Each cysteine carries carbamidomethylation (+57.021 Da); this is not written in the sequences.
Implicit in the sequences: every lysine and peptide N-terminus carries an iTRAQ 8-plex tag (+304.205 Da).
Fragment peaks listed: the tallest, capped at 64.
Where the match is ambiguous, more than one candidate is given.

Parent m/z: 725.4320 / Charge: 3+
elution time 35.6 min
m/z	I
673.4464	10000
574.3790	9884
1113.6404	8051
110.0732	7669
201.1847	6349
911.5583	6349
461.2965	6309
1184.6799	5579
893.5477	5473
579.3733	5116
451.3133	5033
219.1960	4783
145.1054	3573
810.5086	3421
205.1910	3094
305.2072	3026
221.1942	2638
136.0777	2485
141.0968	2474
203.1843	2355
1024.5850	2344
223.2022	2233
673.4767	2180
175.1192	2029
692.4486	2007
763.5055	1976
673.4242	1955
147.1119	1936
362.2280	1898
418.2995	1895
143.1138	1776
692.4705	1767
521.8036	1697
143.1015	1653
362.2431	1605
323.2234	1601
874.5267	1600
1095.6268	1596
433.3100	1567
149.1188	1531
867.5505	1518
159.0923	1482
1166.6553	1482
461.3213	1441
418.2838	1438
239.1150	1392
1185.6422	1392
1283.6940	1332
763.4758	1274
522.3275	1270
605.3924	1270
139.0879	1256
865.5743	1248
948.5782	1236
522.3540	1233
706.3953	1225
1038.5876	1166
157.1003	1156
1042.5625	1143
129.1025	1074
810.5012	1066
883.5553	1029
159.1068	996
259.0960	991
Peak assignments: 451.3133 -> y_1 +K; 522.3540 -> y_2 +A; 579.3733 -> y_3 +G; 692.4705 -> y_4 +L; 763.5055 -> y_5 +A; 362.2280 -> b_1 +G; 461.2965 -> b_2 +V; 574.3790 -> b_3 +I; 673.4464 -> b_4 +V; 810.5086 -> b_5 +H; 911.5583 -> b_6 +T; 521.8036 -> b_7^2+ +M; 1113.6404 -> b_8 +A; 1184.6799 -> b_9 +A; 706.3953 -> b_11^2+ +VQ; 874.5267 -> y_6-NH3; 893.5477 -> b_6-H2O; 1024.5850 -> b_7-H2O; 1095.6268 -> b_8-H2O; 1166.6553 -> b_9-H2O; 433.3100 -> a_2; 883.5553 -> a_6; 110.0732 -> H immonium
Hits:
1. GVIVHTMAAVQALGAK (99%)
Modifications: only the fixed ones; Theoretical neutral mass: 2173.2867 Da; Bonds covered: 14 of 15; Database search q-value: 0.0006; Protein: long-chain-fatty-acid--CoA ligase (ACSL3, A0ABI7ZPK7); Position in protein: 274-289

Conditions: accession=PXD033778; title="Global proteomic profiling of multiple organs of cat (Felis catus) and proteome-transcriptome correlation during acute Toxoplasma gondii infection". The origin of the sample is Felis catus. Recorded for this sample: time: 7 days post-infection. Enzymatic digestion was performed using trypsin. Source instrument: TripleTOF 5600.